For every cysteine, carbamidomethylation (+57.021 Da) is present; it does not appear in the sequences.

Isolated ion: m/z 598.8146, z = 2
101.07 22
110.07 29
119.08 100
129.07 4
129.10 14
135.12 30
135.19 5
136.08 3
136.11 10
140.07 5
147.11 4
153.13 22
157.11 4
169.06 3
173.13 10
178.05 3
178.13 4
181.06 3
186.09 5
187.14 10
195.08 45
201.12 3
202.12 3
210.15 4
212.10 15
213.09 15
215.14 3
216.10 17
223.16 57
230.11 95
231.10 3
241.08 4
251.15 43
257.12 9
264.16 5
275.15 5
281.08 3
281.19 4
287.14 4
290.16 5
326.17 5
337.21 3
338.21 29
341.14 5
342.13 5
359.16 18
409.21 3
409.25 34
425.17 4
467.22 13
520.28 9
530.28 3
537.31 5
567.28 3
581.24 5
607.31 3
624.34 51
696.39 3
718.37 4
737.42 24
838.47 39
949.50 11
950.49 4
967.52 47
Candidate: TQETLSQAGQK(+6) 99%
Mods: a heavy SILAC label on K11 | Monoisotopic mass: 1195.6140 Da | Mass error: +0.5 ppm | Protein match: Tumor protein D54 (Tpd52l2, Q9CYZ2) | Position in protein: 129-139
Fragment assignments: 153.13: y1, 281.19: y2, 338.21: y3, 409.25: y4, 537.31: y5, 624.34: y6, 737.42: y7, 838.47: y8, 967.52: y9, 230.11: b2, 359.16: b3, 135.12: y1-H2O, 136.11: y1-NH3, 264.16: y2-NH3, 520.28: y5-NH3, 607.31: y6-NH3, 949.50: y9-H2O, 950.49: y9-NH3, 212.10: b2-H2O, 213.09: b2-NH3, 341.14: b3-H2O, 342.13: b3-NH3, 202.12: a2, 129.07: internal-AG, 173.13: internal-LS-CO, 186.09: internal-GQ, 187.14: internal-TL-CO, 201.12: internal-LS, 215.14: internal-TL, 216.10: internal-SQ, 231.10: internal-ET, 257.12: internal-QAG, 287.14: internal-SQA, 101.07: imm(Q)

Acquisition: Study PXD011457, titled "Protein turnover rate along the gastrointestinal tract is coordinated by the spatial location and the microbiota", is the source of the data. The analysed material came from Mus musculus. Enzyme: trypsin. Fragmentation | HCD.